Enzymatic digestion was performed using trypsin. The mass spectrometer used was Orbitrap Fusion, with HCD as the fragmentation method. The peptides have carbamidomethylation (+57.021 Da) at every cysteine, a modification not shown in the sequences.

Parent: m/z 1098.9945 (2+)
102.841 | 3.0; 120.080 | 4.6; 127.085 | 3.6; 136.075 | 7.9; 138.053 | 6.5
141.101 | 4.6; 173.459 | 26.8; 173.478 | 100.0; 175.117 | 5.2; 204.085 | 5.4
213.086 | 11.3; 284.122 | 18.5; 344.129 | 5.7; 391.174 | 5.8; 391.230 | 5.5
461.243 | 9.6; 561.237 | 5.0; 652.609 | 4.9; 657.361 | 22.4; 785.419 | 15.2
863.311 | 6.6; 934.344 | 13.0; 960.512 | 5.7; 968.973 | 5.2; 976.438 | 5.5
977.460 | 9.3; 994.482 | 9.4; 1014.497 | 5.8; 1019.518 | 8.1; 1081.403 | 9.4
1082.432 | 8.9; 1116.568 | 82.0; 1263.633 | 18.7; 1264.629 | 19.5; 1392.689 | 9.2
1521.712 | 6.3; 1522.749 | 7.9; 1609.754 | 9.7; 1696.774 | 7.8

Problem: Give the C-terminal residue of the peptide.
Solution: R = arginine.

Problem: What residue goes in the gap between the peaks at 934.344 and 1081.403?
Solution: Gap of 147.059 observed, consistent with residue mass 147.068 for phenylalanine (F).

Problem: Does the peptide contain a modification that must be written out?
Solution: The answer is no.

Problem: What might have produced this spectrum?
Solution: APDMSSSEEFPSFGAPVTNAR (almost certain)

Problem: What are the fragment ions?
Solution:
175.117 → y_1
461.243 → y_4
657.361 → y_6
785.419 → y_8
1019.518 → y_10
1116.568 → y_11
1263.633 → y_12
1392.689 → y_13
1521.712 → y_14
284.122 → b_3
934.344 → b_9
1081.403 → b_10
141.101 → a_2
213.086 → int PD
120.080 → Imm-F
1264.629 → y_12+i

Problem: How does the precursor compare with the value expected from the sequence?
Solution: Calculated m/z 1098.9970 implies an error of -2.2 ppm.

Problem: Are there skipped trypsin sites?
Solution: No site was missed.

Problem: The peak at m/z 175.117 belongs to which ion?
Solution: What appears at m/z 175.117 is y_1, namely the last residue (R), charge 1+.

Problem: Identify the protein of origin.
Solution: Vigilin (ROHU_033990, A0A498LCI4), residues 1167 to 1187 (shared; other genes: 1).